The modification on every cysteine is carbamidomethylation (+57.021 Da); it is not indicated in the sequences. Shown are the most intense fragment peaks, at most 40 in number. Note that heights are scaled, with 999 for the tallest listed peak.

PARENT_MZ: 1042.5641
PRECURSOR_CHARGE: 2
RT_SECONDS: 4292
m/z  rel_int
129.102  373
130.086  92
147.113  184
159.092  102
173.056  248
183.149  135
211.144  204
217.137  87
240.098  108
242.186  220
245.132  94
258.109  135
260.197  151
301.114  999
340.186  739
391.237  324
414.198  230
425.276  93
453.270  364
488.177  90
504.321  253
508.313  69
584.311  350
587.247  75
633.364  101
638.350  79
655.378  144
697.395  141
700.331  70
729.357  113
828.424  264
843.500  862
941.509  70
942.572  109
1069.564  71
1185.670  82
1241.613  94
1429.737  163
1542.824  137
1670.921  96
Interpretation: [Carbamyl]-EQIKLDEGWVPLEIMIK
Reliability: very strong, 99%
Intensity explained: 87%
Protein match: Lupus La protein (SSB, P05455)
Neutral mass: 2083.114 Da
Residues the ladder does not order: D6-E7, G8-W9, P11-L12
Ion assignments: y1-H2O (129.102); y1-NH3 (130.086); y1 (147.113); imm(W) (159.092); b1 (173.056); PL-CO internal (183.149); PL internal (211.144); IM-CO internal (217.137); y2-H2O (242.186); IM internal (245.132); y2 (260.197); b2 (301.114); PLE internal (340.186); y3 (391.237); b3 (414.198); PLEI internal (453.270); DEGW internal (488.177); y4 (504.321); PLEIM internal (584.311); y5 (633.364); b5-NH3 (638.350); b5 (655.378); PLEIMI internal (697.395); y7 (843.500); y8 (942.572); y10 (1185.670); b10 (1241.613); y12 (1429.737); y13 (1542.824); y14 (1670.921)

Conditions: Derived from Homo sapiens. Recorded for this sample: clinical group: histologically normal; time: fetal; material: testis; extract: basic reversed-phase peptide fractionation; method: basic reversed-phase fractionation, LTQ Orbitrap Elite; fraction: 22. The proteins had been digested by trypsin. Peptide fragmentation: HCD.